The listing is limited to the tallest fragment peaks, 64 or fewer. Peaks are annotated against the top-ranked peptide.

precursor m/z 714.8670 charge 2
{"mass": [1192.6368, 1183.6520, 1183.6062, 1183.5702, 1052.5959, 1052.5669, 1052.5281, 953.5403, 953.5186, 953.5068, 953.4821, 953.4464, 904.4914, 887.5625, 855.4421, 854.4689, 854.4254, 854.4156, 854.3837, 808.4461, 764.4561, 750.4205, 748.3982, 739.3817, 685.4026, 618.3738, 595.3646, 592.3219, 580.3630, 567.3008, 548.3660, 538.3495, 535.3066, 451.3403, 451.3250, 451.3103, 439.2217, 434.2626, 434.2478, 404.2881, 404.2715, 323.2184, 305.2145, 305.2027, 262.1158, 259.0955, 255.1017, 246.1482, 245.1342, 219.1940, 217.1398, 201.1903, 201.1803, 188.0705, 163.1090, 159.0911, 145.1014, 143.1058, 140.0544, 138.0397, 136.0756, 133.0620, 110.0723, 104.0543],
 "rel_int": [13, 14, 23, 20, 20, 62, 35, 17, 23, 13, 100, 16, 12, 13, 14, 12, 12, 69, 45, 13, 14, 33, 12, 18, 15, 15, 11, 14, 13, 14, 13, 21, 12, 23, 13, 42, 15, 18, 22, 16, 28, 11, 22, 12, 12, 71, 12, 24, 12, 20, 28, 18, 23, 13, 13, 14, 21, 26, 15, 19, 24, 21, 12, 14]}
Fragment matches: [(133.0620, "y1"), (246.1482, "y2"), (434.2626, "b1"), (535.3066, "b2"), (592.3219, "b3"), (739.3817, "b4"), (854.4156, "b5"), (953.4821, "b6"), (1052.5669, "b7"), (1183.6062, "b8"), (104.0543, "imm M"), (305.2145, "whole tag")]
Putative peptide: (itraq8)-ETGFDVVMIN
Probability: 99%
Lower-ranked matches: none close
Molecular formula: C56[13C]7H101N14[15N]O20S | Precursor error: -5.5 ppm | Explained intensity: 29% | Precursor neutral mass: 1427.719 Da | Cleavage: one end was not made by the enzyme | Order taken from the database: none

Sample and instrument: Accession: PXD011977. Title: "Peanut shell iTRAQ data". Species of origin: Arachis hypogaea. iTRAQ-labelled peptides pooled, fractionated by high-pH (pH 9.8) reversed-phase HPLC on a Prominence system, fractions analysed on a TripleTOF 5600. Conditions of this sample: run type: fraction series; material: shell; extract: high-pH reversed-phase peptide fraction; itraq channels: mixed treatment conditions. The sample was digested using trypsin. Mass spectrometer: TripleTOF 5600.